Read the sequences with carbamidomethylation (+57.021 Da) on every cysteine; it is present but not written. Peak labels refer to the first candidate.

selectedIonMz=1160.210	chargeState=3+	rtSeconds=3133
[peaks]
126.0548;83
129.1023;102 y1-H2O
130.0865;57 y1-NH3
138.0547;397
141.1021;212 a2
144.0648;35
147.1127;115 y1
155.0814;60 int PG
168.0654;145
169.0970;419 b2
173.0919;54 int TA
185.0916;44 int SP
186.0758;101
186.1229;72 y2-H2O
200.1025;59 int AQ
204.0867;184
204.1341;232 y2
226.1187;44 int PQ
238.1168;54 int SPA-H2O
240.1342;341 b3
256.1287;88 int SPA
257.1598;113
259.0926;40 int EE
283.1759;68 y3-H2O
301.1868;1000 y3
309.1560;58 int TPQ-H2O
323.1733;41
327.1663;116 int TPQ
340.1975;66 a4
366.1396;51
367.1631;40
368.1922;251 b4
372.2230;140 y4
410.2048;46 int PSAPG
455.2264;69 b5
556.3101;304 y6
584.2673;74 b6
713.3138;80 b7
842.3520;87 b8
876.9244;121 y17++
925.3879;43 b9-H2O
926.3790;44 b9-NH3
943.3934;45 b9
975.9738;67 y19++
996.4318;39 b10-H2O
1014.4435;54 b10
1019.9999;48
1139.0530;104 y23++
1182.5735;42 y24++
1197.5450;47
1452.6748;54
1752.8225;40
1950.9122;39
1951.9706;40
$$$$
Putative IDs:
1. PAAQSEEETATSPAASPTPQSAERSPSQEPSAPGK: 99%
Modified residues: none | Formula: C143H228N42O59 | Matched intensity: 77% | Bonds covered: 18 of 34 | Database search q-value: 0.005 | Protein: Eukaryotic translation initiation factor 3 subunit B (Eif3b, Q8JZQ9) | Location: 64-98 | Neutral mass: 3477.608 Da | Order not fixed by the main ion series: P1-A2, P13-S16, P17-T18, P19-E29, P30-S31

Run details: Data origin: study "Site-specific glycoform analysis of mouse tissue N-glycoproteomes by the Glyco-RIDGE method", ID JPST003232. The sample is from Mus musculus. The sample: material: testis. Enzyme used for proteolysis: trypsin. Recorded on LTQ Orbitrap Velos.